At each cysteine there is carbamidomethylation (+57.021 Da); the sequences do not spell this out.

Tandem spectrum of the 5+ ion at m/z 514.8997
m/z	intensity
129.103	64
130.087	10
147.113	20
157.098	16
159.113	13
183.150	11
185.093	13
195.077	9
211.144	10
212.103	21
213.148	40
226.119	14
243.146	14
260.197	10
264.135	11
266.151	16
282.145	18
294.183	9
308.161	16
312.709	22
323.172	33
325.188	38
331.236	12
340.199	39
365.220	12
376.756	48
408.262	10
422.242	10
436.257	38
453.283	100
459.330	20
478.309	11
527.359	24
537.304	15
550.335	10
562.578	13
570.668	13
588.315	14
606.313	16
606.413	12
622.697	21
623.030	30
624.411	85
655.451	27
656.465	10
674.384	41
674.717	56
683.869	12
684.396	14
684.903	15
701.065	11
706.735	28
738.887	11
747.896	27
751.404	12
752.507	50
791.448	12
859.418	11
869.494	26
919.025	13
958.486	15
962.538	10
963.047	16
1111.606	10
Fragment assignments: y1 (147.113); y2 (260.197); y3 (331.236); y5 (527.359); y6 (624.411); y6^2 (312.709); y10 (1111.606); y12^2 (684.396); y14^2 (791.448); y16^2 (869.494); y17^2 (919.025); y18^2 (962.538); y19^3 (674.384); y20^3 (706.735); b2 (243.146); b3 (340.199); b4 (453.283); b5 (550.335); y1-18 (129.103); y1-17 (130.087); b2-17 (226.119); b3-17 (323.172); b4-17 (436.257); int. VG (157.098); int. PL-28 (183.150); int. PS (185.093); int. PL (211.144); int. NP (212.103); int. PPS-18 (264.135); int. PPS (282.145); int. PPV (294.183); int. NPL (325.188); int. PPVA (365.220); int. NPLP (422.242); int. PPSVGV (537.304); y19^3 13C (674.717); y12^2 13C (684.903); y18^2 13C (963.047)
Ranking:
1. KNPLPPSVGVVDKKEETQPPVALK | very high
Modified residues: none
Formula: C116H196N30O35
Explained intensity: 65%
Bonds covered: 15 of 23
Source protein: SERPINE1 mRNA-binding protein 1 (SERBP1, Q8NC51)
Protein's organism: Homo sapiens
Neutral mass: 2569.462 Da
Order not fixed by the main ion series: K1-N2, G9-V10, V11-D12, E15-Q18, P20-V21

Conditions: The sample comes from Homo sapiens. The enzyme used for digestion was trypsin. Fragmentation: HCD.